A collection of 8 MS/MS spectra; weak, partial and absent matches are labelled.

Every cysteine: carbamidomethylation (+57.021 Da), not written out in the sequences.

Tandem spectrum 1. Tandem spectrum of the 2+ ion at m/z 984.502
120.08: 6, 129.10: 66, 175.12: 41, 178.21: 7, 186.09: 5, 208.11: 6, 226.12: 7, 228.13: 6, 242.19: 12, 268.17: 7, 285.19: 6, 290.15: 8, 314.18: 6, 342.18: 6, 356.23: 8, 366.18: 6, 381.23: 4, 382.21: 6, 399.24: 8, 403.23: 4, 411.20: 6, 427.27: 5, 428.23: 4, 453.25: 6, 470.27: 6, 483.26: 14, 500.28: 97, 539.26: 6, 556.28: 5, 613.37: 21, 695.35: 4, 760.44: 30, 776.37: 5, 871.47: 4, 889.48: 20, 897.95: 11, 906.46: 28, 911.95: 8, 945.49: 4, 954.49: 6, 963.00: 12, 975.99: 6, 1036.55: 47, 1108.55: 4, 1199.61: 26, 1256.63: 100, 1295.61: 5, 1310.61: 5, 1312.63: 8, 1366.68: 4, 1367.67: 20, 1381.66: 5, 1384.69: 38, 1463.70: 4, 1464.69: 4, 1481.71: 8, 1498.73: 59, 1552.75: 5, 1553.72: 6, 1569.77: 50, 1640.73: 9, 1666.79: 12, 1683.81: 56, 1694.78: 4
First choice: (ac)-IKNANQGYFEFLPIDR at M+1
Estimated confidence: 0.95
Lower-ranked matches: none close
Mods: acetylation on the N-terminus
Matched intensity: 72%
Assignments: 175.12: y1, 290.15: y2, 403.23: y3, 500.28: y4, 613.37: y5, 760.44: y6, 889.48: y7, 1036.55: y8, 1199.61: y9, 1256.63: y10, 1384.69: y11, 1498.73: y12, 1569.77: y13, 1683.81: y14, 906.46: y15++, 483.26: y4-NH3, 871.47: y7-H2O, 1366.68: y11-H2O, 1367.67: y11-NH3, 1481.71: y12-NH3, 1552.75: y13-NH3, 1666.79: y14-NH3, 897.95: y15-NH3++, 186.09: internal-NA, 314.18: internal-KNA, 428.23: internal-KNAN, 120.08: immonium F

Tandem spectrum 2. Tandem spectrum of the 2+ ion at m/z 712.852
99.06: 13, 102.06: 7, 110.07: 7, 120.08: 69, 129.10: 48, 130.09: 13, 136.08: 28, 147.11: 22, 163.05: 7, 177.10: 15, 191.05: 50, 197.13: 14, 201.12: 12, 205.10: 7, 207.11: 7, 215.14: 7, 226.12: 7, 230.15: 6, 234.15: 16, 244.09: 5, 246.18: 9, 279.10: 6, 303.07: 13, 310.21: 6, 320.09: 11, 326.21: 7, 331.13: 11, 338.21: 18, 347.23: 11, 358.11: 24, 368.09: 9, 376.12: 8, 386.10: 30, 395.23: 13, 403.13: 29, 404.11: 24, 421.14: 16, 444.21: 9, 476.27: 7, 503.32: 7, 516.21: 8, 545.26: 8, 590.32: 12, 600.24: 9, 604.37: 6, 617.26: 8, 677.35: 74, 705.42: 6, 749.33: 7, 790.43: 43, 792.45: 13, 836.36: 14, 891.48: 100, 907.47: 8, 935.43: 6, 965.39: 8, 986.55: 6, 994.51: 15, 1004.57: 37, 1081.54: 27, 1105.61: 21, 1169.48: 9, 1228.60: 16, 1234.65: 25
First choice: (ac)-M(ox)ETLTISNELSK at M+1
Estimated confidence: 0.99
Lower-ranked matches: none close
Mods: acetylation on the N-terminus and oxidation on M1
Matched intensity: 41%
Assignments: 147.11: y1, 234.15: y2, 347.23: y3, 476.27: y4, 590.32: y5, 677.35: y6, 790.43: y7, 891.48: y8, 1004.57: y9, 1105.61: y10, 1234.65: y11, 129.10: y1-H2O, 130.09: y1-NH3, 986.55: y9-H2O, 331.13: internal-SNE, 444.21: internal-ISNE, 102.06: immonium E

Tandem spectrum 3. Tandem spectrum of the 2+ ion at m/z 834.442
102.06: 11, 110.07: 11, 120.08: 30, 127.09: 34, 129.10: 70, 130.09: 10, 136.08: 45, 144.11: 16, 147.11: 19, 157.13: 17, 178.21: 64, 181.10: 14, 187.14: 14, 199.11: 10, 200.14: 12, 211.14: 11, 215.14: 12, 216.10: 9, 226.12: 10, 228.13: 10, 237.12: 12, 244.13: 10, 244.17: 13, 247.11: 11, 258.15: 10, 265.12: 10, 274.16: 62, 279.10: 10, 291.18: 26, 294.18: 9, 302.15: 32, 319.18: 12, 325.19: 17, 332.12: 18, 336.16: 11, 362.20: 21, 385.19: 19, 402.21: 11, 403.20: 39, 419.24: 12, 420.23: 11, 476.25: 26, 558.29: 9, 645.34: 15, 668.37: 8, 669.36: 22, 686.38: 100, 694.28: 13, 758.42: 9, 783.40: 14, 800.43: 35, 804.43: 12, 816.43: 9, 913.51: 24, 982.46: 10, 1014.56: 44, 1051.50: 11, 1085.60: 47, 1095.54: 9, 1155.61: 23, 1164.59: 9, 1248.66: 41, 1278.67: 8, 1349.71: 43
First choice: no confident match

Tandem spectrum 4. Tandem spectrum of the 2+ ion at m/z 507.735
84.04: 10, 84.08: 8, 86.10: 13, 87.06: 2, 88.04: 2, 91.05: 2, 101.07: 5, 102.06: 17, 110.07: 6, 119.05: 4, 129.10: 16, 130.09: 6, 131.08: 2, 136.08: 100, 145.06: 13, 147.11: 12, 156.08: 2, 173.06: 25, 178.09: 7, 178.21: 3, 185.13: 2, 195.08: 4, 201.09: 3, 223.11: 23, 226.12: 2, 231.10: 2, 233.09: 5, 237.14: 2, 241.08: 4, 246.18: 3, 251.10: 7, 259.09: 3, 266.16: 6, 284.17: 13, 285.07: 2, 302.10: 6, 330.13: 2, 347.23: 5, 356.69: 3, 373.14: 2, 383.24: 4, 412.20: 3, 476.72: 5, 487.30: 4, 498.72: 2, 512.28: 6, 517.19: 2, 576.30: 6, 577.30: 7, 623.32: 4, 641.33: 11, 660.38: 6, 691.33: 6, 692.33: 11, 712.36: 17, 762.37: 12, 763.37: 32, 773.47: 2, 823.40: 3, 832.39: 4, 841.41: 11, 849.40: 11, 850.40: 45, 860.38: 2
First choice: (ac)-EEAEEVHK at M+2
Estimated confidence: 0.99
Lower-ranked matches: none close
Mods: acetylation on the N-terminus
Matched intensity: 27%
Assignments: 147.11: y1, 284.17: y2, 383.24: y3, 512.28: y4, 641.33: y5, 712.36: y6, 356.69: y6++, 841.41: y7, 129.10: y1-H2O, 130.09: y1-NH3, 266.16: y2-H2O, 623.32: y5-H2O, 823.40: y7-H2O, 412.20: y7-H2O++, 84.04: immonium E-H2O, 84.08: immonium K-NH3, 102.06: immonium E, 110.07: immonium H

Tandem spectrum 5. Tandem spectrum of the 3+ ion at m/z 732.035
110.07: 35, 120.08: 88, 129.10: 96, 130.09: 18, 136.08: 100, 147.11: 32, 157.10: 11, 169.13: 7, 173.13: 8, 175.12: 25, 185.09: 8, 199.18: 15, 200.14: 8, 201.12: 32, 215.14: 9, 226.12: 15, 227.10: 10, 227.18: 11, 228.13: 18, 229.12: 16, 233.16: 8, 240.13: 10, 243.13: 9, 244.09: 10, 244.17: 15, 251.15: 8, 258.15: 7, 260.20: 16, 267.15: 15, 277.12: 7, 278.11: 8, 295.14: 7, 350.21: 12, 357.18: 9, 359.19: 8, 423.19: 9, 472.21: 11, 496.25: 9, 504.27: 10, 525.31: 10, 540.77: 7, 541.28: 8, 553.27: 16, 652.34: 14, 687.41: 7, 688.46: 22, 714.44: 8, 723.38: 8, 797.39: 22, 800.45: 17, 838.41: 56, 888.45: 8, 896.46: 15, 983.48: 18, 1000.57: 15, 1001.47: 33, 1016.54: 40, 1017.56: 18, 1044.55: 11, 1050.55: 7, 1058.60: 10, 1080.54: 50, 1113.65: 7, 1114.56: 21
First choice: HASTVGVADYLPSVGGFLM(ox)EK
Estimated confidence: 0.99
Lower-ranked matches: none close
Mods: oxidation on M19
Matched intensity: 66%
Assignments: 147.11: y1, 423.19: y3, 797.39: y7, 896.46: y8, 1080.54: y10, 540.77: y10++, 496.25: b5, 553.27: b6, 652.34: b7, 723.38: b8, 838.41: b9, 1001.47: b10, 1114.56: b11, 129.10: y1-H2O, 130.09: y1-NH3, 258.15: y2-H2O, 359.19: y3-CH4SO, 1016.54: y10-CH4SO, 157.10: internal-VG, 173.13: internal-TV-CO, 185.09: internal-PS, 201.12: internal-TV, 228.13: internal-GVA, 110.07: immonium H, 120.08: immonium F, 136.08: immonium Y, 541.28: y10++ iso1, 1017.56: y10-CH4SO iso1

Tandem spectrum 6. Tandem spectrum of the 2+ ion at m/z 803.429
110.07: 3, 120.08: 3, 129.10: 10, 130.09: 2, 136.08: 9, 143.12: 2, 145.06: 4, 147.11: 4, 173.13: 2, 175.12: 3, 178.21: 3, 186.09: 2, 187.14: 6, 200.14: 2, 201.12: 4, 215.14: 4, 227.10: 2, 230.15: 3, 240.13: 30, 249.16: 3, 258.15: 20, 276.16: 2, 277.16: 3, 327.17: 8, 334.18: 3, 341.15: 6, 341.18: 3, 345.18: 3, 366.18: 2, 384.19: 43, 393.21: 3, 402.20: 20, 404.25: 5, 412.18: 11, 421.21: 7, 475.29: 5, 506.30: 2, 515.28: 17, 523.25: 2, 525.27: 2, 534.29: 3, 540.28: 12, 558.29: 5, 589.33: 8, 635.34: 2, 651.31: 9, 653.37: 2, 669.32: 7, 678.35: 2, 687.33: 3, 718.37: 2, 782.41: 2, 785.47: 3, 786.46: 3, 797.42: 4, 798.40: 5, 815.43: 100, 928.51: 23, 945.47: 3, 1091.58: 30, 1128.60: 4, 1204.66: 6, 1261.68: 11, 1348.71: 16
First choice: (ac)-TISGLYIPENAKEK at M+1
Estimated confidence: 0.99
Lower-ranked matches: none close
Mods: acetylation on the N-terminus
Matched intensity: 62%
Assignments: 147.11: y1, 276.16: y2, 404.25: y3, 475.29: y4, 589.33: y5, 718.37: y6, 815.43: y7, 928.51: y8, 1091.58: y9, 1204.66: y10, 1261.68: y11, 1348.71: y12, 129.10: y1-H2O, 130.09: y1-NH3, 258.15: y2-H2O, 797.42: y7-H2O, 798.40: y7-NH3, 145.06: internal-SG, 173.13: internal-IS-CO, 186.09: internal-NA, 200.14: internal-AK, 201.12: internal-IS, 227.10: internal-PE, 249.16: internal-LY-CO, 277.16: internal-LY, 334.18: internal-GLY, 341.15: internal-PEN, 412.18: internal-PENA, 421.21: internal-SGLY, 540.28: internal-PENAK, 669.32: internal-PENAKE, 136.08: immonium Y

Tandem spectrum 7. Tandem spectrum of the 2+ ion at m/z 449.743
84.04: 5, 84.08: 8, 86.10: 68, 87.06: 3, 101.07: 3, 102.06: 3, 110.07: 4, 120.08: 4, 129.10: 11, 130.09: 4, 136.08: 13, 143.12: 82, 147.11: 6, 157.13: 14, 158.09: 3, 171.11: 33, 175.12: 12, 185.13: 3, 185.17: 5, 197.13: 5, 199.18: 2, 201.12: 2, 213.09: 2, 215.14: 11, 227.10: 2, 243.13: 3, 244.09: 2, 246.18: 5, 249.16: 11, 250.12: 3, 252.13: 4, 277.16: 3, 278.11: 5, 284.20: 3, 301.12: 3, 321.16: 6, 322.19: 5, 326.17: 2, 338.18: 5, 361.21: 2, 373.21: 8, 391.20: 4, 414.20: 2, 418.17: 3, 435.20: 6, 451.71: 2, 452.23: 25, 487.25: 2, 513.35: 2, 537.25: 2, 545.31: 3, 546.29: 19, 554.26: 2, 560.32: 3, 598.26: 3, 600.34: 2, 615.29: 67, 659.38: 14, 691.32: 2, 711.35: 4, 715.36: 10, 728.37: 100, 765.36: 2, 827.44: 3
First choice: (ac)-KLM(ox)YSAK
Estimated confidence: 0.90
Lower-ranked matches: none close
Mods: acetylation on the N-terminus and oxidation on M3
Matched intensity: 35%
Assignments: 147.11: y1, 171.11: b1, 284.20: b2, 129.10: y1-H2O, 130.09: y1-NH3, 201.12: y2-NH3, 143.12: a1, 84.08: immonium K-NH3, 86.10: immonium L/I, 136.08: immonium Y

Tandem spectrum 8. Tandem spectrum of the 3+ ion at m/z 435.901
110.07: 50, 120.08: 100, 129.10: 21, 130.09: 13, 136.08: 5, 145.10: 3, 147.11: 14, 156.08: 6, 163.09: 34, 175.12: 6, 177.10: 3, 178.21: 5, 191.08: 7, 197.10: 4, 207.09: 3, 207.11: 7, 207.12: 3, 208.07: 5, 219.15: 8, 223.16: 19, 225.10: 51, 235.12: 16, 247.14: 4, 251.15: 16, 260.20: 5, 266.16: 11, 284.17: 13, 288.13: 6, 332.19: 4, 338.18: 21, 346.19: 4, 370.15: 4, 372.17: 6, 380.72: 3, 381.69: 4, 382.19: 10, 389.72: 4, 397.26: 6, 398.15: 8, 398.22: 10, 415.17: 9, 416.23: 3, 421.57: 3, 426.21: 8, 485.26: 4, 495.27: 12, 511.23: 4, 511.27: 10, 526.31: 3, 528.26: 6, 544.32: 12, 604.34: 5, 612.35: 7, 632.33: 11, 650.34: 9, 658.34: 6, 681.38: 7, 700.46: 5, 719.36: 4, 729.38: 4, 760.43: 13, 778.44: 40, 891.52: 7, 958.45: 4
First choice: (ac)-FSHIPHFLHK at M+1
Estimated confidence: 0.99
Lower-ranked matches: none close
Mods: acetylation on the N-terminus
Matched intensity: 52%
Assignments: 147.11: y1, 284.17: y2, 397.26: y3, 544.32: y4, 681.38: y5, 778.44: y6, 389.72: y6++, 891.52: y7, 129.10: y1-H2O, 130.09: y1-NH3, 266.16: y2-H2O, 526.31: y4-H2O, 338.18: internal-SHI, 382.19: internal-PHF, 398.22: internal-HFL, 485.26: internal-HIPH, 495.27: internal-IPHF, 632.33: internal-PHFLH, 110.07: immonium H, 120.08: immonium F

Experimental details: Origin (species): Borreliella burgdorferi. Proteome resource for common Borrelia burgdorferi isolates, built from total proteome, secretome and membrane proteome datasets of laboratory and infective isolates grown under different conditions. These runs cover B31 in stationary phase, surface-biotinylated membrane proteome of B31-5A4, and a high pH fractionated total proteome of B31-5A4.